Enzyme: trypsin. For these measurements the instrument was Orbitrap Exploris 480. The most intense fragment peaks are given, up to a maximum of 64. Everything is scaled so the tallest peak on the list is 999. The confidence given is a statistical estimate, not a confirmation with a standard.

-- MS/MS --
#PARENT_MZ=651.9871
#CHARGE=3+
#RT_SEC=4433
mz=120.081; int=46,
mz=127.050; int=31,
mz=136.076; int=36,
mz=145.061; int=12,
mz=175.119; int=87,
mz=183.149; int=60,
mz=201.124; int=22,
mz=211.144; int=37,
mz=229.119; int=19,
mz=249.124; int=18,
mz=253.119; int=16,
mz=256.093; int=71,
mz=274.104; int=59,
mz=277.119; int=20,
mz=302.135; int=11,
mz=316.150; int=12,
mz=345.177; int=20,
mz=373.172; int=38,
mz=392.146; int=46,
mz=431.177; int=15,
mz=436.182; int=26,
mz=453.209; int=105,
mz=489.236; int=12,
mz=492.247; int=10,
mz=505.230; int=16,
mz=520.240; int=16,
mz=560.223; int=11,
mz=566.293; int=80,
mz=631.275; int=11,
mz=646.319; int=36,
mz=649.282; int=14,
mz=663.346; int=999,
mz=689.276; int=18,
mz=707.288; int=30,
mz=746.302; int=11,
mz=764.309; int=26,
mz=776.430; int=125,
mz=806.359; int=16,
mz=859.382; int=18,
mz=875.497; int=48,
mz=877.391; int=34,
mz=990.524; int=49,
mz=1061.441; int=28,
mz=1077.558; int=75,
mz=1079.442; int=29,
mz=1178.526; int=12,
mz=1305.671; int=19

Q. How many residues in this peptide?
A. The peptide is 17 residues long.

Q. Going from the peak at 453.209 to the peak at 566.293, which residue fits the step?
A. Delta = 113.084; match: leucine or isoleucine (L/I) (residue mass 113.084).

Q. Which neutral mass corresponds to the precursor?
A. The neutral mass is 1952.939 Da, from (m/z − 1.00728) × 3.

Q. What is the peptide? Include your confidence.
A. GSEVFEDLSDVLPIYDR, very high, 99%

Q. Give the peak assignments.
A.
120.081,imm. F
127.050,b2-H2O
136.076,imm. Y
145.061,b2
175.119,y1
183.149,internal LP-CO
201.124,internal LS
211.144,internal LP
229.119,internal EV
249.124,internal FE-CO
256.093,b3-H2O
274.104,b3
277.119,internal FE
302.135,internal SDV
316.150,internal SEV
345.177,a4
373.172,b4
392.146,internal FED
431.177,internal DLSD
436.182,y3-NH3
453.209,y3
489.236,internal PIYD
492.247,a5
505.230,internal EVFE
520.240,b5
566.293,y4
631.275,b6-H2O
649.282,b6
663.346,y5
746.302,b7-H2O
764.309,b7
776.430,y6
859.382,b8-H2O
875.497,y7
877.391,b8
990.524,y8
1061.441,b10-H2O
1077.558,y9
1079.442,b10
1178.526,b11
1305.671,y11